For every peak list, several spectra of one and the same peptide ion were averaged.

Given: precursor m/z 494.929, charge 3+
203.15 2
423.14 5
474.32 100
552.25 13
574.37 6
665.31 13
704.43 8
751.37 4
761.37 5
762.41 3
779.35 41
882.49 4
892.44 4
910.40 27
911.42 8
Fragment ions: 423.14 b4 | 474.32 y4 | 552.25 b5 | 665.31 b6 | 704.43 y6 | 751.37 a7 | 761.37 b7-H2O | 779.35 b7 | 892.44 b8-H2O | 910.40 b8 | 911.42 b8 iso1
Match: AVDHEINMVSLVR
Posterior probability: 99%
Close rivals: n/a
Mods: none
Bond coverage: 6 of 12
Source protein: NADH-quinone oxidoreductase subunit F (nuoF, P31979)
Protein positions: 328-340
Species: Escherichia coli

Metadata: The analysed material came from Escherichia coli. Fragmentation: HCD. Fragment m/z values are accurate only to about 0.5.